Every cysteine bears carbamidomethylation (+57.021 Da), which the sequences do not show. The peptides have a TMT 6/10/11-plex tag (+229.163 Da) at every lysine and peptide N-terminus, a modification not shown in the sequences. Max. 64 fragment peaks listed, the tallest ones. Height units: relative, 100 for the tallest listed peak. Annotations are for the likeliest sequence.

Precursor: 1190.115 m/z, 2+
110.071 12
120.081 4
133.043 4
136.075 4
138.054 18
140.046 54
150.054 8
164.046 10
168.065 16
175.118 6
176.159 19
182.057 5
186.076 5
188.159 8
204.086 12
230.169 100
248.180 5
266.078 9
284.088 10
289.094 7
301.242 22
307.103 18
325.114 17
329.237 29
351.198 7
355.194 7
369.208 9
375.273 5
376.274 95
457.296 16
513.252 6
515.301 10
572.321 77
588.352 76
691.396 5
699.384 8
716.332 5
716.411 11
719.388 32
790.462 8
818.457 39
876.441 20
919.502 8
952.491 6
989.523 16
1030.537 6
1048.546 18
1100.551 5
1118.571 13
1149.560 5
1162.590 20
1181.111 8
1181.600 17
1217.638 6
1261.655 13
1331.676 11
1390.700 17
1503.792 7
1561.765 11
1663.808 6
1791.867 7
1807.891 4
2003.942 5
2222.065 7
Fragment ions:
mz,ion
376.274,y1
588.352,y3
716.411,y4
876.441,y5
989.523,y6
1118.571,y7
1217.638,y8
1331.676,y9
1561.765,y11
1807.891,y13
329.237,b1
457.296,b2
572.321,b3
719.388,b4
818.457,b5
919.502,b6
1048.546,b7
1162.590,b8
1261.655,b9
1390.700,b10
1503.792,b11
1663.808,b12
1791.867,b13
2003.942,b15
699.384,y4-NH3
1100.551,y7-H2O
1030.537,b7-H2O
301.242,a1
691.396,a4
790.462,a5
1181.111,parent-H2O^2
1181.600,parent-NH3^2
289.094,CQ internal
120.081,imm(F)
133.043,imm(C(cam))
230.169,intact tag
Candidate sequences:
1. VQDFVTENVELCQPDK	0.99
Modified residues: only the fixed ones; Molecular formula: C98[13C]8H169N23[15N]2O34S; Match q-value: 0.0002; Protein match: phosphoenolpyruvate carboxykinase (GTP) (NEMVEDRAFT_v1g103590, A7S418); Stretches of unproven order: P14-D15

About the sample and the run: Organism: Nematostella vectensis. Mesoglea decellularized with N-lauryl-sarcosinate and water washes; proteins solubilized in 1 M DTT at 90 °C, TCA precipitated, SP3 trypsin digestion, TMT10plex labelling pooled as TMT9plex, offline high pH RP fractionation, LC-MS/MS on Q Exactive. Experimental condition: material: decellularized mesoglea (extracellular matrix). Protein digestion was performed with trypsin. The measurements were made on Q Exactive.